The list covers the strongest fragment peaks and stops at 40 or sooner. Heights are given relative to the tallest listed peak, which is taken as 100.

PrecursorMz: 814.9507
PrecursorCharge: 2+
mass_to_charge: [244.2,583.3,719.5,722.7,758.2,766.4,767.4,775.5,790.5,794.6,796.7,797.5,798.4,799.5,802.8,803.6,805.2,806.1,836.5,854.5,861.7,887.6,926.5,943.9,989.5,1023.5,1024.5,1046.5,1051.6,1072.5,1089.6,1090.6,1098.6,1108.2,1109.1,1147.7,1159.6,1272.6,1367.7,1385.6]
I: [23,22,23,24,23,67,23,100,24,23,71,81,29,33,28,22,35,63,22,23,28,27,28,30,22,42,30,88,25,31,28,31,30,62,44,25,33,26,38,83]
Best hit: ENLLLGTLGM[Oxidation]VDIPK
Estimated confidence: very strong
Modified residues: oxidation on M10; Molecular formula: C72H125N17O23S; Theoretical neutral mass: 1627.8855 Da; Share of listed intensity explained: 37%; Bonds covered: 5 of 14; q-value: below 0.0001; Source protein: 78 kDa glucose-regulated protein (CGI_10028173, K1S3J4); Position in protein: 471-485
Fragment assignments: 775.5 [y7]; 1046.5 [y10]; 1385.6 [y13 or b13]; 806.1 [parent-H2O(2+)]; 1367.7 [b13-H2O]; 1159.6 [y11]; 1272.6 [y12 or b12]; 758.2 [y7-NH3]; 244.2 [y2]; 854.5 [b8]; 836.5 [b8-H2O]; 989.5 [y9]; 583.3 [b5]

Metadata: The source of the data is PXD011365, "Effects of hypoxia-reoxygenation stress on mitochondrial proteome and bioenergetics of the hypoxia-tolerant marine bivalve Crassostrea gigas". Taxon: Magallana gigas. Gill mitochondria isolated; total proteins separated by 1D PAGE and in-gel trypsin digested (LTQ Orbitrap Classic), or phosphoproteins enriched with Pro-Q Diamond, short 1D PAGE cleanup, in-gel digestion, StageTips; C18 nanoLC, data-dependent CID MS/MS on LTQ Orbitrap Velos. Sample conditions: material: gill mitochondria; extract: phosphoprotein-enriched mitochondrial proteins. Protease: trypsin. MS2 resolution: low (0.5 m/z tolerance).